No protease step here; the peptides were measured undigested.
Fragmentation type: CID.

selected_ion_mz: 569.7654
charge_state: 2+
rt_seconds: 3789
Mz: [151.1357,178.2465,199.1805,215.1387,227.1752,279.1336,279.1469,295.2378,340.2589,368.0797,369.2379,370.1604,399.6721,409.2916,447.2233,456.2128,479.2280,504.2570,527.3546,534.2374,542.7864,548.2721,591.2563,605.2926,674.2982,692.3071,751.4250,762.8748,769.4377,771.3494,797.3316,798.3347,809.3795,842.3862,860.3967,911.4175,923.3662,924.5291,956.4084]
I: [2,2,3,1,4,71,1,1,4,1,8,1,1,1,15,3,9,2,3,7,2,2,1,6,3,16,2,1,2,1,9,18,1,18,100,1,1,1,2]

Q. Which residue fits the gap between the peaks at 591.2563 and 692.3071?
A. The difference is 101.0508, which corresponds to threonine (T), residue mass 101.0477.

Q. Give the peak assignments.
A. 279.1336: y2 +PY; 447.2233: y4 +PA; 548.2721: y5 +T; 605.2926: y6 +G; 809.3795: y8 +GF; 534.2374: b5; 591.2563: b6 +G; 692.3071: b7 +T; 860.3967: b9 +PA; 674.2982: b7-H2O; 771.3494: b8-H2O; 842.3862: b9-H2O

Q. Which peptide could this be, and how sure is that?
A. MPTGFGTPAPY (0.99)

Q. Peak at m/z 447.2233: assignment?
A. For m/z 447.2233, the assignment is y4: the last 4 residues (PAPY), charge 1+.

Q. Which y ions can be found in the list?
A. y2, y4, y5, y6 and y8.

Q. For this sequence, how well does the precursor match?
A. We calculate m/z 569.7655, so the error is -0.2 ppm.

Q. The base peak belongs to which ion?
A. mz=860.3967; ion=b9; description=the first 9 residues (MPTGFGTPA), charge 1+